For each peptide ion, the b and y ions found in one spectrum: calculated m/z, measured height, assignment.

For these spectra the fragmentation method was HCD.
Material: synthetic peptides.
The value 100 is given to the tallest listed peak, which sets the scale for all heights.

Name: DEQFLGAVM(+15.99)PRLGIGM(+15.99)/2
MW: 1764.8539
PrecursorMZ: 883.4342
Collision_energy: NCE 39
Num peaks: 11
166.053 21 y1
223.075 11 y2
245.077 74 b2
373.135 100 b3
520.204 25 b4
633.288 3 b5
759.418 26 y7
906.454 12 y8
1076.559 4 y10
1133.581 19 y11
1246.665 5 y12

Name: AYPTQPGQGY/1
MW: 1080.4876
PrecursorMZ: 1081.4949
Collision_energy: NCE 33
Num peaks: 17
182.081 2 y1
235.108 2 b2
239.103 1 y2
332.160 1 b3
367.161 4 y3
424.183 3 y4
433.208 1 b4
521.235 100 y5
561.267 3 b5
649.294 4 y6
658.320 1 b6
715.341 1 b7
750.342 1 y7
843.400 1 b8
847.394 13 y8
900.421 1 b9
1010.458 1 y9

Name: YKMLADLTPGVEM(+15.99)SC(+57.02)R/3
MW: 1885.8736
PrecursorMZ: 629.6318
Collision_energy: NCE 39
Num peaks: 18
175.119 100 y1
212.107 11 b3++
292.166 44 b2
304.167 7 b5++
335.150 26 y2
422.182 59 y3
423.206 38 b3
476.205 95 y8++
536.290 17 b4
569.217 44 y4
607.327 21 b5
698.260 71 y5
722.354 49 b6
797.328 16 y6
835.438 18 b7
854.349 88 y7
951.402 67 y8
1090.560 6 b10

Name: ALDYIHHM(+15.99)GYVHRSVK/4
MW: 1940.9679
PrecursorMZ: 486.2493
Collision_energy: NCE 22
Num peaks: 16
147.113 1 y1
185.128 8 b2
300.155 1 b3
410.545 1 y10+++
456.231 2 y11+++
463.219 1 b4
473.267 1 y8++
493.926 3 y12+++
546.785 1 y9++
548.281 8 y13+++
586.623 100 y14+++
599.295 1 b15+++
615.314 2 y10++
624.318 13 y15+++
683.844 3 y11++
740.385 1 y12++

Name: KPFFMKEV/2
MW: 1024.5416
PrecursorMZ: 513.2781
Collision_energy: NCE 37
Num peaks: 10
118.086 50 y1
226.155 48 b2
373.223 39 b3
375.224 86 y3
506.264 27 y4
520.292 39 b4
651.332 100 b5
653.333 18 y5
779.427 24 b6
908.470 16 b7

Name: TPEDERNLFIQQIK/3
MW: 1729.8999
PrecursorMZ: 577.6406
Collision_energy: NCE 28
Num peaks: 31
147.113 10 y1
199.108 19 b2
260.197 5 y2
315.203 2 y5++
328.150 4 b3
364.664 1 b6++
388.255 5 y3
388.737 2 y6++
421.686 5 b7++
443.177 4 b4
478.228 11 b8++
516.314 12 y4
551.762 8 b9++
580.351 5 y9++
608.304 5 b10++
629.398 23 y5
644.872 43 y10++
672.333 5 b11++
702.386 45 y11++
728.321 1 b6
736.362 4 b12++
766.907 100 y12++
776.466 16 y6
815.433 69 y13++
842.364 3 b7
889.551 1 y7
955.448 3 b8
1003.594 2 y8
1102.516 4 b9
1215.600 2 b10
1471.718 1 b12

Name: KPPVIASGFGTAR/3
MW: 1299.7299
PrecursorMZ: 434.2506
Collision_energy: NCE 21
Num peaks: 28
174.106 1 y3++
175.119 2 y1
202.616 3 y4++
226.155 2 b2
246.156 5 y2
268.184 3 b5++
276.150 20 y5++
303.702 11 b6++
304.661 5 y6++
347.204 12 y3
348.177 12 y7++
375.729 2 b8++
383.696 3 y8++
404.225 100 y4
422.276 24 b4
449.263 2 b9++
477.774 1 b10++
535.360 37 b5
538.298 1 y11++
551.294 33 y5
586.825 2 y12++
606.397 33 b6
608.315 35 y6
693.429 12 b7
695.347 31 y7
750.451 41 b8
766.384 10 y8
897.519 2 b9